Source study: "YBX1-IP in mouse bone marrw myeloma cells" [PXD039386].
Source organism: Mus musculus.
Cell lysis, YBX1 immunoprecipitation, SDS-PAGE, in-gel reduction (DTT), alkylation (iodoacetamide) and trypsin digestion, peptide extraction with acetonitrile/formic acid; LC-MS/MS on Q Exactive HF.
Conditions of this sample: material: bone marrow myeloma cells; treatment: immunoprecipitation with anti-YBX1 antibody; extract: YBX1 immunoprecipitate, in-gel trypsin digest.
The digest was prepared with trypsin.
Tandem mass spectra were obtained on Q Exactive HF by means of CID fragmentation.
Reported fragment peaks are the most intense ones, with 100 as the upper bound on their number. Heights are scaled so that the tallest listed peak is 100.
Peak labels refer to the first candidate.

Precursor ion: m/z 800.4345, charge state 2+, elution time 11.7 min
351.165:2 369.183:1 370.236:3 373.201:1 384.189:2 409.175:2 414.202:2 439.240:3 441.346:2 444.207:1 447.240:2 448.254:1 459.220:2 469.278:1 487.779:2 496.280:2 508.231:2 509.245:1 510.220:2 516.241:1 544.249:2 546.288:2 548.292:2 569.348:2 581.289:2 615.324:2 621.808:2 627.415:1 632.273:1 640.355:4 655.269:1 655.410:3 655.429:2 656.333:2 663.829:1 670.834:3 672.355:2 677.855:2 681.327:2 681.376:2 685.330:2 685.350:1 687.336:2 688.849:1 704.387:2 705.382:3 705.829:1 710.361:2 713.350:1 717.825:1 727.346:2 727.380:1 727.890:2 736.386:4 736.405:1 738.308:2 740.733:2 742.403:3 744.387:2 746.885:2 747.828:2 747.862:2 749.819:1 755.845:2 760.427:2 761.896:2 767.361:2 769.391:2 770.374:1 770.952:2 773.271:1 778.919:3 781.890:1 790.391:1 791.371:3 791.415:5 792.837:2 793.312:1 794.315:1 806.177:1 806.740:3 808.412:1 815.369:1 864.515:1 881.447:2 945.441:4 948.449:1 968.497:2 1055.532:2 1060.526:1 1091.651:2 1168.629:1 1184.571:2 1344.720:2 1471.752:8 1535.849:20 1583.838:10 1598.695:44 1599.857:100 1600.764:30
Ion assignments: nothing assigned
Matches: none found
Precursor neutral mass: 1598.854 Da